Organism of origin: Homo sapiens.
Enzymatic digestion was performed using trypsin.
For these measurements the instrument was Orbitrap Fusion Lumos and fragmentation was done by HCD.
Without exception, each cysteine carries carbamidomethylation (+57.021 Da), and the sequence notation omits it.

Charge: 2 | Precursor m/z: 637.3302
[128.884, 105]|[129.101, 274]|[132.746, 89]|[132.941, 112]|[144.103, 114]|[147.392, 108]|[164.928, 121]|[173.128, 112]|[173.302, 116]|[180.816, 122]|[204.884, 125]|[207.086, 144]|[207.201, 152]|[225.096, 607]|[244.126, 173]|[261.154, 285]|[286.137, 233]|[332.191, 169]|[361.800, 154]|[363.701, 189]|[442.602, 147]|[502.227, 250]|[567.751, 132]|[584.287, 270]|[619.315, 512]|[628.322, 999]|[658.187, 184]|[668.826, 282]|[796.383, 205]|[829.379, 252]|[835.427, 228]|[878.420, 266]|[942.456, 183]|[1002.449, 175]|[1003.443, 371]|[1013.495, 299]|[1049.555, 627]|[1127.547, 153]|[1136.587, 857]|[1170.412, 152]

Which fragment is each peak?
261.15 is y2 +NK, 332.19 is y3 +A, 835.43 is y7, 1049.56 is y9 +TI, 1136.59 is y10 +S, 225.10 is b2 +HS, 829.38 is b7, 942.46 is b8 +L, 1013.50 is b9 +A, 1127.55 is b10 +N, 129.10 is y1-H2O, 244.13 is y2-NH3, 207.09 is b2-H2O, 628.32 is precursor-H2O 2+

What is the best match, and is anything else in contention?
HSTIFENLANK
Confidence: 99%
Could also be: none found

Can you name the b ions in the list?
b2, b7, b8, b9 and b10.

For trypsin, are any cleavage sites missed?
Zero missed sites.

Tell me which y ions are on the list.
y2, y3, y7, y9 and y10.